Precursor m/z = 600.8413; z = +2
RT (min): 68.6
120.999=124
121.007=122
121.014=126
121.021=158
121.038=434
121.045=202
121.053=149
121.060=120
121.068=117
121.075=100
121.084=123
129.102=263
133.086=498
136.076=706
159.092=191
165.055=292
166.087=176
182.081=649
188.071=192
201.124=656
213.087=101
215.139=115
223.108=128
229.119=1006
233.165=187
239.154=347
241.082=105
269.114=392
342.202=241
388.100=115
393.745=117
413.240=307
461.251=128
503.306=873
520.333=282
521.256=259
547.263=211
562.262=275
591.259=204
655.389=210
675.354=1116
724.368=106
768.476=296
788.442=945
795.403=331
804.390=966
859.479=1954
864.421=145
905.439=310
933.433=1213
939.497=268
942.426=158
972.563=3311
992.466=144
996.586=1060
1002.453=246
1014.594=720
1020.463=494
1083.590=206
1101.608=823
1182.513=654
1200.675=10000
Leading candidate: VEIAIKRADW
Est. probability: 0.99
Share of listed intensity explained: 60% | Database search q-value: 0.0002 | Organism: Homo sapiens | Precursor neutral mass: 1199.668 Da | Order taken from the database: R7-D9
Ions assigned: 547.26 -> y4 | 675.35 -> y5 | 788.44 -> y6 | 859.48 -> y7 | 972.56 -> y8 | 1101.61 -> y9 | 229.12 -> b2 | 342.20 -> b3 | 413.24 -> b4 | 996.59 -> b9 | 1083.59 -> y9-H2O | 201.12 -> a2 | 1200.68 -> prec | 159.09 -> W immonium
Another precursor seems to contribute: REFELEESY [z=2] - 182.08 -> y1 | 269.11 -> y2 | 562.26 -> b4 | 804.39 -> b6 | 933.43 -> b7 | 1020.46 -> b8

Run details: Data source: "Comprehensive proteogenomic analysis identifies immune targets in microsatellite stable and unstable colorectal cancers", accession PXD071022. Sample: Homo sapiens. Conditions of this sample: material: primary tumor tissue (colon); clinical group: colorectal signet ring cell carcinoma; extract: HLA class I peptides (W6/32 immunoprecipitation). Digestion protocol: none (no protease). The data come from Orbitrap Ascend.